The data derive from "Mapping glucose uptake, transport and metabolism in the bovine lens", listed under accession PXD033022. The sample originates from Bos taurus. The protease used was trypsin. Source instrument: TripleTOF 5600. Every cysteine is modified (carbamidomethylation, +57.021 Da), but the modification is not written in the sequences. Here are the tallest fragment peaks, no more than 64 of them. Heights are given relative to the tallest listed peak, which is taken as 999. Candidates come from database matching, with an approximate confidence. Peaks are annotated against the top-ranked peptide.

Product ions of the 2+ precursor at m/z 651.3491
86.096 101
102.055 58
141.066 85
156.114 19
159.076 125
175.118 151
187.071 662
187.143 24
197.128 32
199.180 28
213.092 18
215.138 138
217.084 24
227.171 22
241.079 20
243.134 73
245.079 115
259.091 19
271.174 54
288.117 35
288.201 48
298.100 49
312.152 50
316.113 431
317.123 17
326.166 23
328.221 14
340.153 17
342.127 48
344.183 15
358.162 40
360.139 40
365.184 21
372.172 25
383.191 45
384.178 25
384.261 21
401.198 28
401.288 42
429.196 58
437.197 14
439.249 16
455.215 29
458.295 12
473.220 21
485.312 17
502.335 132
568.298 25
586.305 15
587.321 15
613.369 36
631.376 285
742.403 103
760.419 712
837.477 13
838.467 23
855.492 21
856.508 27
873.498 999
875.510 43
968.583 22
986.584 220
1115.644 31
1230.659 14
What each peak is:
| m/z | ion |
|---|---|
| 175.118 | y1 |
| 288.201 | y2 |
| 401.288 | y3 |
| 502.335 | y4 |
| 631.376 | y5 |
| 760.419 | y6 |
| 873.498 | y7 |
| 986.584 | y8 |
| 1115.644 | y9 |
| 1230.659 | y10 |
| 187.071 | b2 |
| 316.113 | b3 |
| 429.196 | b4 |
| 271.174 | y2-17 |
| 384.261 | y3-17 |
| 485.312 | y4-17 |
| 613.369 | y5-18 |
| 742.403 | y6-18 |
| 855.492 | y7-18 |
| 968.583 | y8-18 |
| 298.100 | b3-18 |
| 159.076 | a2 |
| 288.117 | a3 |
| 187.143 | int. TL-28 |
| 197.128 | int. TL-18 |
| 215.138 | int. TL |
| 243.134 | int. EI |
| 259.091 | int. EE |
| 328.221 | int. TLL |
| 342.127 | int. EET-18 |
| 344.183 | int. ETL |
| 358.162 | int. DEI |
| 360.139 | int. EET |
| 473.220 | int. LEET |
| 86.096 | immonium L/I |
| 102.055 | immonium E |
Putative peptide: ADEILEETLLR - almost certain
Modifications: none | Intensity explained: 86% | Backbone bonds with an ion: 10 of 10 | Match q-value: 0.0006 | From protein: Filensin (BFSP1, Q06002) | Protein positions: 381-391 | Taxon: Bos taurus | Residues the ladder does not order: none